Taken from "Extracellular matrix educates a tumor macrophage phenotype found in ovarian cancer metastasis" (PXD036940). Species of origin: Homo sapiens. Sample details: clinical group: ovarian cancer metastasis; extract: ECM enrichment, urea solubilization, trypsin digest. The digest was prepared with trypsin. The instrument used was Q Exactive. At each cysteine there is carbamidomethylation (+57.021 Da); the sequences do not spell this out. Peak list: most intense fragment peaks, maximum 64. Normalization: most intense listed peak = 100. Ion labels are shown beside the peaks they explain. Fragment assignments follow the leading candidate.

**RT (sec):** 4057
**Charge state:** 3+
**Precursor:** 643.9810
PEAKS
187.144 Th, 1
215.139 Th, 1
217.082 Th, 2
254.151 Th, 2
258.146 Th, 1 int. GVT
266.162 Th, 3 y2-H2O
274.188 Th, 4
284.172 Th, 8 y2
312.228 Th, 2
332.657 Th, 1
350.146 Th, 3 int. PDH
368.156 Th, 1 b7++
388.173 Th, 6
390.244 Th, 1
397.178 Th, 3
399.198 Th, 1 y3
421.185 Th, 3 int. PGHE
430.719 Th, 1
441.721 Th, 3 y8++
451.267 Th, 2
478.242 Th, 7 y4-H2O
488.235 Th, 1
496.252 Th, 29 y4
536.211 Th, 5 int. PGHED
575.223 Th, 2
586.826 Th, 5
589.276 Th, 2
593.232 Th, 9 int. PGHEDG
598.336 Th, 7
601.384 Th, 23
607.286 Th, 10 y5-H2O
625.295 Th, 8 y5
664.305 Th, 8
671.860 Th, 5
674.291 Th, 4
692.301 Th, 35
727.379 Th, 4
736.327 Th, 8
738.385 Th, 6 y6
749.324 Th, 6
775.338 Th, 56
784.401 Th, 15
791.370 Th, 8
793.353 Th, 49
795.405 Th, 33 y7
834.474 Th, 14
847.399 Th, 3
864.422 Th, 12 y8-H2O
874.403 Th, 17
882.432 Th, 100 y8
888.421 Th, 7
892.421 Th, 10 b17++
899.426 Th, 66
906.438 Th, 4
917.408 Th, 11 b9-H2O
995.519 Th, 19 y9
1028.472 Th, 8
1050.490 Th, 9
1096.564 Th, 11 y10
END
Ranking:
#1 [Carbamyl]-VPGHEDGVTISGLEPDHK: long shot
Measured neutral mass: 1928.921 Da